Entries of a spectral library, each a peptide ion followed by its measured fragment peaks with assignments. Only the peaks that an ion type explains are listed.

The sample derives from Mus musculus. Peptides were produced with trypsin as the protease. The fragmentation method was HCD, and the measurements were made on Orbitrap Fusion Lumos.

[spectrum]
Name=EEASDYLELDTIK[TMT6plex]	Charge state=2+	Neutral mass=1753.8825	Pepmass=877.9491
m/z (Th)	RA	label
136.076	0.41	imm Y
230.170	0.49	tag ion
231.097	0.18	a_2
241.082	0.18	b_2-H2O
243.134	0.10	int LE
249.160	0.09	int YL-CO
251.103	0.09	int DY-CO
256.093	0.09	int ASD-H2O
259.092	0.25	b_2
274.103	0.13	int ASD
277.155	0.07	int YL
279.098	0.07	int DY
312.119	0.25	b_3-H2O
330.129	0.09	b_3
366.130	0.14	int SDY
376.276	1.00	y_1
399.151	0.12	b_4-H2O
489.360	0.37	y_2
514.178	0.16	b_5-H2O
590.408	0.80	y_3
705.434	0.72	y_4
818.518	0.61	y_5
929.550	0.15	y_6-H2O
947.560	0.76	y_6
1060.645	0.40	y_7
1223.707	0.18	y_8
1338.732	0.10	y_9
Conf.: 99%

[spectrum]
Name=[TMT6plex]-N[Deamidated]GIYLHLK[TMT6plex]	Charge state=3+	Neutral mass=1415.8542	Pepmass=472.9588
m/z (Th)	RA	label
136.076	0.36	imm Y
223.155	0.12	int LH-CO
230.170	0.27	tag ion
251.150	0.11	int LH
313.713	0.17	y_3 2+
345.197	0.45	b_1
359.249	0.02	y_1-NH3
364.235	0.01	int LHL
370.255	0.01	y_4 2+
374.224	0.02	a_2
376.276	0.69	y_1
402.219	0.25	b_2
414.214	0.02	int YLH
451.787	0.01	y_5 2+
464.758	0.01	b_6 2+
487.308	0.41	a_3
489.360	1.00	y_2
515.303	0.78	b_3
536.840	0.01	y_7 2+
626.419	0.32	y_3
650.371	0.42	a_4
660.356	0.01	b_4-H2O
678.366	0.99	b_4
739.503	0.05	y_4
763.455	0.20	a_5
791.450	0.42	b_5
900.514	0.01	a_6
902.566	0.02	y_5
928.509	0.01	b_6
Conf.: 99%

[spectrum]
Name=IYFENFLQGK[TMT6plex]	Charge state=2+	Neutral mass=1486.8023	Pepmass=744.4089
m/z (Th)	RA	label
120.081	0.26	imm F
136.076	0.34	imm Y
226.082	0.04	int EN-H2O
230.170	0.25	tag ion
234.124	0.10	int NF-CO
244.093	0.08	int EN
249.124	0.11	int FE-CO
249.160	0.49	a_2
262.119	0.07	int NF
277.119	0.19	int FE
277.155	0.34	b_2
283.144	0.17	int YF-CO
311.139	0.10	int YF
373.151	0.08	int FEN-H2O
375.203	0.07	int NFL
376.276	0.22	y_1
391.162	0.25	int FEN
424.224	0.05	b_3
433.298	1.00	y_2
440.182	0.07	int YFE
538.231	0.07	int FENF
543.346	0.08	y_3-H2O
544.330	0.29	y_3-NH3
553.267	0.03	b_4
554.225	0.04	int YFEN
561.357	0.95	y_3
650.283	0.03	b_5-NH3
657.414	0.03	y_4-NH3
674.440	0.82	y_4
804.482	0.02	y_5-NH3
814.378	0.03	b_6
821.509	0.33	y_5
918.525	0.07	y_6-NH3
935.552	0.27	y_6
1046.583	0.04	y_7-H2O
1047.568	0.05	y_7-NH3
1064.594	0.14	y_7
1194.636	0.03	y_8-NH3
1211.663	0.10	y_8
Conf.: 99%